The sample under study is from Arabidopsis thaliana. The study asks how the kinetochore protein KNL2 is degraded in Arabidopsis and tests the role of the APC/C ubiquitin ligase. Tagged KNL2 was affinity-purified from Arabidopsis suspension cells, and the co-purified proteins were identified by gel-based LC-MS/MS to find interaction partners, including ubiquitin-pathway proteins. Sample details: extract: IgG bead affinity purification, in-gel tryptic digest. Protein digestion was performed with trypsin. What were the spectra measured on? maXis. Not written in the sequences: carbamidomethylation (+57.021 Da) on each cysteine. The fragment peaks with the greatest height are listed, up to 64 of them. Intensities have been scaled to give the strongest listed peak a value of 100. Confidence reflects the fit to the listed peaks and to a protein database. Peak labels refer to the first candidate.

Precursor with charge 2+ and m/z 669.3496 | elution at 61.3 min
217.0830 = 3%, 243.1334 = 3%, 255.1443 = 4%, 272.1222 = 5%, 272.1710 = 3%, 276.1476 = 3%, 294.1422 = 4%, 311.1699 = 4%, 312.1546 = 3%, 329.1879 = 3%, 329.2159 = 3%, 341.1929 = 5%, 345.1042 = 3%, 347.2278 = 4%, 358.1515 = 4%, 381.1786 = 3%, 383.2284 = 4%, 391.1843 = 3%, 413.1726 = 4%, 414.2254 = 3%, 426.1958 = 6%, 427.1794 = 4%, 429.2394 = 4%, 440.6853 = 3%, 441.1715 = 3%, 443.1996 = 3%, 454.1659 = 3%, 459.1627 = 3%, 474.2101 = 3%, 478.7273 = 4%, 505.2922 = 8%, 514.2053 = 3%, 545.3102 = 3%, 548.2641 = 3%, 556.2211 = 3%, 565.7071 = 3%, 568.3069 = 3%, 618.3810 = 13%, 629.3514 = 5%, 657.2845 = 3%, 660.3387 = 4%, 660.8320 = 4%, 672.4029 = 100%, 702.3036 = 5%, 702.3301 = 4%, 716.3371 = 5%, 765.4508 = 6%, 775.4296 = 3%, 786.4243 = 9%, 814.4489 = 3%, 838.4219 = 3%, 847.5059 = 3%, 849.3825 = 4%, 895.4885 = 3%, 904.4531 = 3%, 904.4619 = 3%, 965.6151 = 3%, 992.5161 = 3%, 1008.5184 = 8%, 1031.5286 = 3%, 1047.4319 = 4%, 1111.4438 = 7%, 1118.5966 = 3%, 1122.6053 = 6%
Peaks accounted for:
y3 347.2278
y5 505.2922
y6 618.3810
y7 765.4508
y7++ 383.2284
y10 1122.6053
y3-H2O 329.2159
b3-H2O 311.1699
b3-NH3 312.1546
b4-H2O 426.1958
b4-NH3 427.1794
b5-NH3 556.2211
b6-H2O 702.3036
p-H2O++ 660.3387
p-NH3++ 660.8320
Peptide: QSLDEFLSALSK
Chance of being right: 0.99
Other candidates: -
Modified residues: none
Calculated mass: 1336.6874 Da
Mass error: -2.1 ppm
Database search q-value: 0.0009
Measured neutral mass: 1336.685 Da
Order not fixed by the main ion series: Q1-S2, L3-E5, S8-A9, L10-K12